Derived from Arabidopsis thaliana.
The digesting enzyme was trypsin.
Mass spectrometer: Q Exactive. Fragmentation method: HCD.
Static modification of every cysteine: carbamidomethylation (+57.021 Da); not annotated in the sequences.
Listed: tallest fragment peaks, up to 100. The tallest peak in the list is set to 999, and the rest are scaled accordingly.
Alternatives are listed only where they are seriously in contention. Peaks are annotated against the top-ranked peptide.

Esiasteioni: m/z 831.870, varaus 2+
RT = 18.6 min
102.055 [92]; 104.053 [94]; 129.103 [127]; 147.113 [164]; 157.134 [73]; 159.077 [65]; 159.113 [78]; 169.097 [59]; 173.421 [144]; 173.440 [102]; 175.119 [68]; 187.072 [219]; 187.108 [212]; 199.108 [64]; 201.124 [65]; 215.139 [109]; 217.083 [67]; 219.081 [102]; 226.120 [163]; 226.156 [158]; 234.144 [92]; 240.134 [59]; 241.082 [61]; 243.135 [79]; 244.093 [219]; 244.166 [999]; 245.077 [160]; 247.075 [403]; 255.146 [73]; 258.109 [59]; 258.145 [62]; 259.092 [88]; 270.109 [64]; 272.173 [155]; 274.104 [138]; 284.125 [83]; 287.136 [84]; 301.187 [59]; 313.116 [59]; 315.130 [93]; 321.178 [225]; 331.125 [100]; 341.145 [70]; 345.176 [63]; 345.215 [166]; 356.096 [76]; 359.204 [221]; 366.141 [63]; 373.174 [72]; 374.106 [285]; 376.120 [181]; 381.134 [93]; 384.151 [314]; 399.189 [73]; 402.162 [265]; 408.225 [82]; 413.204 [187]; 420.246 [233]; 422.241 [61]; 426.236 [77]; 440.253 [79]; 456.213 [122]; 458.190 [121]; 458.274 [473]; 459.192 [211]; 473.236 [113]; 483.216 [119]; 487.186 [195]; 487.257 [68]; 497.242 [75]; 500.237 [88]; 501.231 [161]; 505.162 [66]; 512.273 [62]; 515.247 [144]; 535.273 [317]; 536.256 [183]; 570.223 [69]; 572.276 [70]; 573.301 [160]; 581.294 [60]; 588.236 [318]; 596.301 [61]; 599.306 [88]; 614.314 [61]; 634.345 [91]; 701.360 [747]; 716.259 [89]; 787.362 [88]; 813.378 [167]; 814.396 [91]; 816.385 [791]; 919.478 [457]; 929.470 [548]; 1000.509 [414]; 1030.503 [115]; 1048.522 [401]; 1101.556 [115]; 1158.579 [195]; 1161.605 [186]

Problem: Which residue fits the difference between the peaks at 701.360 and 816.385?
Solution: The observed gap, 115.025, agrees with the residue mass of aspartate (D), 115.027.

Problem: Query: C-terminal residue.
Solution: R = arginine.

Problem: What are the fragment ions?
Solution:
175.119,y1 +R
272.173,y2 +P
359.204,y3 +S
458.274,y4 +V
573.301,y5 +D
701.360,y7 +GA
816.385,y8 +D
929.470,y9 +I
1000.509,y10 +A
1101.556,y11 +T
1158.579,y12 +G
247.075,b2 +MD
376.120,b3 +E
505.162,b4 +E
255.146,y2-17
716.259,b7-18
219.081,a2
244.093,DGA internal
373.174,ADVS internal
399.189,DVSP internal
102.055,Imm-E
104.053,Imm-M

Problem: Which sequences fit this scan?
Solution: MDEEGTAIDGADVSPR
Confidence: 99%
Could also be: none

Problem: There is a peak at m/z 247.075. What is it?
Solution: m/z: 247.075 | Ion: b2 | Description: the first 2 residues (MD), charge 1+

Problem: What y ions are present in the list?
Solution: y1, y2, y3, y4, y5, y7, y8, y9, y10, y11 and y12.